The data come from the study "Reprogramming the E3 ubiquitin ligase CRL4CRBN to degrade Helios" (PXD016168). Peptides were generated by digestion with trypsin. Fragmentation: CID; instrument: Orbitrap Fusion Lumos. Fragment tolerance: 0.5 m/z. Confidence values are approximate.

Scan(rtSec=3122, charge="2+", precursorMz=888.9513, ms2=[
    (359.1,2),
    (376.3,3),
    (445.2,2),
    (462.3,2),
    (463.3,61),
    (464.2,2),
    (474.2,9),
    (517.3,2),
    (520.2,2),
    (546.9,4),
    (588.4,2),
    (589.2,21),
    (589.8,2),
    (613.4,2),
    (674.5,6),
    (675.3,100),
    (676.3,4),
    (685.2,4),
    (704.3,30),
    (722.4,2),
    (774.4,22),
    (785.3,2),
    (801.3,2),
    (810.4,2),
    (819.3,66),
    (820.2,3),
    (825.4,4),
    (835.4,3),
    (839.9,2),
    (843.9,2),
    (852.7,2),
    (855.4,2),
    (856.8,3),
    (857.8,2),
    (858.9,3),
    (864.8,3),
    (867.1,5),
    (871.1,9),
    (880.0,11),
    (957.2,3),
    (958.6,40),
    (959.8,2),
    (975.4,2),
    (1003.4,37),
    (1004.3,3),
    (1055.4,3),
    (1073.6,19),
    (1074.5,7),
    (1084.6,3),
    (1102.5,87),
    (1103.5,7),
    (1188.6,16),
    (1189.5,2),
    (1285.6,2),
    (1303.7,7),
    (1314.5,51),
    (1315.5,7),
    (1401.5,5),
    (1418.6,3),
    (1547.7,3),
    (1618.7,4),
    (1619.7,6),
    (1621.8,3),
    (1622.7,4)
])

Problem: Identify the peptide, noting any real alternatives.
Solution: [TMT6plex]-EDDDDALVPDSK[TMT6plex]
Assignment confidence: 99%

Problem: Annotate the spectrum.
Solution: y1 376.3; y2-H2O 445.2; y2 463.3; y2 iso1 464.2; b2 474.2; b3 589.2; y4 675.3; b4 704.3; y5 774.4; b5-H2O 801.3; b5 819.3; b5 iso1 820.2; precursor-H2O^2+ 880.0; y7 958.6; b7 1003.4; b7 iso1 1004.3; y8 1073.6; b8-H2O 1084.6; b8 1102.5; b8 iso1 1103.5; y9 1188.6; y9 iso1 1189.5; y10-H2O 1285.6; y10 1303.7; b10 1314.5; b10 iso1 1315.5; b11 1401.5; y11 1418.6

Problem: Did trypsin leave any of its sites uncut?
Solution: No, none.

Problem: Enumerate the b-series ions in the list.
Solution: b2, b3, b4, b5, b7, b8, b10 and b11.

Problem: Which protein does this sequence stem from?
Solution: Transport and Golgi organization protein 1 homolog (MIA3, Q5JRA6), residues 413 to 424.

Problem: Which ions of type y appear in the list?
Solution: y1, y2, y4, y5, y7, y8, y9, y10 and y11.